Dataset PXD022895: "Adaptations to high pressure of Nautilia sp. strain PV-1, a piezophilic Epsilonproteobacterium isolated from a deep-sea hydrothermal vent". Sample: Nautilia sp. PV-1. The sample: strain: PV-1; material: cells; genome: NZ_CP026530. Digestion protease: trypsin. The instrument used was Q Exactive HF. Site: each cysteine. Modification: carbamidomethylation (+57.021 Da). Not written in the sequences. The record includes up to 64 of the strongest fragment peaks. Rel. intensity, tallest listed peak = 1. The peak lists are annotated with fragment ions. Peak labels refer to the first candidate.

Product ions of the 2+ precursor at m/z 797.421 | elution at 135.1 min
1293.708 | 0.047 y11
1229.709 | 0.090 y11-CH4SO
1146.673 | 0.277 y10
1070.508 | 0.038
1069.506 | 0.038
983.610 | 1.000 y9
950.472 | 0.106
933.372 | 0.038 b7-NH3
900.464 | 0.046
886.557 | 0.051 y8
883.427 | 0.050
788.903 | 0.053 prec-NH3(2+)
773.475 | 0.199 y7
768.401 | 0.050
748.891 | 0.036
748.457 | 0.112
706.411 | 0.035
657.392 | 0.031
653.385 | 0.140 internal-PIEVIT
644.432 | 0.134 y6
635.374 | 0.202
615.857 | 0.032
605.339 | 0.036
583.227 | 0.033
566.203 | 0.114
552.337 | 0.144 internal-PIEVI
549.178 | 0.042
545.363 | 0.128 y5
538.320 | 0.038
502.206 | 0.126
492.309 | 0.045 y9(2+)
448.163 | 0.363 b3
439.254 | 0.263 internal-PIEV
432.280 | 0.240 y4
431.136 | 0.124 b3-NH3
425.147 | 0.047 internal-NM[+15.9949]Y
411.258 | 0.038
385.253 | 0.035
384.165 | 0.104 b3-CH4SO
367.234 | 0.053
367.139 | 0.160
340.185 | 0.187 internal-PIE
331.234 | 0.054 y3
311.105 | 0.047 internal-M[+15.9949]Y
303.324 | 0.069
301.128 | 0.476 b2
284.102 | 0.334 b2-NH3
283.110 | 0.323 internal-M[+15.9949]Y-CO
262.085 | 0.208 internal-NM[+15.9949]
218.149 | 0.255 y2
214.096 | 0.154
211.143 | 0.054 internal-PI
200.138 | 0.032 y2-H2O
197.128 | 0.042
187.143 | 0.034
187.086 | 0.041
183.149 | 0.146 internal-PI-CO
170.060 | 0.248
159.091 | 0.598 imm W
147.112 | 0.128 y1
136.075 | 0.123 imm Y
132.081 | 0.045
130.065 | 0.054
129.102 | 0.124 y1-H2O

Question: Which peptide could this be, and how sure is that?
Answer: WNM[+15.9949]YPIEVITIAK
Conf.: high, 99%

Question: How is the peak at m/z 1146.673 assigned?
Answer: You are looking at y10 at m/z 1146.673, which corresponds to the last 10 residues (YPIEVITIAK), charge 1+.